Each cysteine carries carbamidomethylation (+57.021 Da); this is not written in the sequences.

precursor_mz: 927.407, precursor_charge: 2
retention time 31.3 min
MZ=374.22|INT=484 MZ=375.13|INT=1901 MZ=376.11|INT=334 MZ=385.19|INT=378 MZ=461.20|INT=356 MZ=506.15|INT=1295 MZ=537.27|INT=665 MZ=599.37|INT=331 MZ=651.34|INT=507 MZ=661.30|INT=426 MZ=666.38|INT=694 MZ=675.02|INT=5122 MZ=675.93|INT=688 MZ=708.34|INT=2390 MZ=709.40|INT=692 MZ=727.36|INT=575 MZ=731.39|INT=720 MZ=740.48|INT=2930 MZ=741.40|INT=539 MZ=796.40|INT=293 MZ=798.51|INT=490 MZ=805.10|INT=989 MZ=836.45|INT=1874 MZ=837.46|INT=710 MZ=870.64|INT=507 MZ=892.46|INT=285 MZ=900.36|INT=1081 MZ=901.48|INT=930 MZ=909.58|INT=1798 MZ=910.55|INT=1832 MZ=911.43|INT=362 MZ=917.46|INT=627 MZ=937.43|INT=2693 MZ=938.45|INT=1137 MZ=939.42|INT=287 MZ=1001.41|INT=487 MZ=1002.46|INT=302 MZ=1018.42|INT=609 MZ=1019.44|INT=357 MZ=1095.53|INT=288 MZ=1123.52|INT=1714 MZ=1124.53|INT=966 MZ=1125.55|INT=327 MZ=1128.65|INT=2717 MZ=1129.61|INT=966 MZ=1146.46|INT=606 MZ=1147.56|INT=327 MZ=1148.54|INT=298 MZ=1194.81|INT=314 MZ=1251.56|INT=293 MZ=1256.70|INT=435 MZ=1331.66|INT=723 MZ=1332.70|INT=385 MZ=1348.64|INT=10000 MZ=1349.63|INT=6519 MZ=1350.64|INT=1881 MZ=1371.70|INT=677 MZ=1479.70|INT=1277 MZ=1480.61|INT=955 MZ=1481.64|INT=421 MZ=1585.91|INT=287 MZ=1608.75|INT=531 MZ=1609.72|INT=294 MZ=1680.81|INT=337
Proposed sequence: NMEMPQWTQGNYQAR
Confidence: confident, 99%
Molecular formula: C78H116N24O25S2
Theoretical neutral mass: 1852.7985 Da
Intensity explained: 71%
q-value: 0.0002
Residues the ladder does not order: N1-M2, Q13-R15
Marked peaks: 1348.64 y11 | 1349.63 y11 13C | 675.02 y11^2 | 740.48 y12^2 | 937.43 y8 | 708.34 y6 | 375.13 b3 | 836.45 y7 | 1123.52 y9 | 506.15 b4 | 1479.70 y12 | 938.45 y8 13C | 900.36 b7-NH3 | 805.10 y13^2 | 1124.53 y9 13C | 1480.61 b12 | 1331.66 y11-NH3 | 837.46 y7 13C | 709.40 y6 13C | 537.27 y4 | 917.46 b7 | 1018.42 b8 | 1146.46 b9 | 651.34 y5 | 1001.41 b8-NH3 | 374.22 y3 | 1481.64 b12 13C | 1332.70 y11-NH3 13C | 1019.44 b8 13C | 376.11 b3 13C | 1147.56 b9 13C | 1002.46 b8-NH3 13C | 1251.56 y10

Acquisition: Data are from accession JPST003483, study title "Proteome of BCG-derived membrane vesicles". Organism of origin: Mycobacterium tuberculosis variant bovis BCG. Experimental condition: strain: BCG; material: membrane vesicles; extract: SDS-PAGE in-gel tryptic digest. The peptides result from digestion with trypsin. The instrument was LTQ Orbitrap Velos Pro. Expect fragment mass errors of up to 0.5 m/z.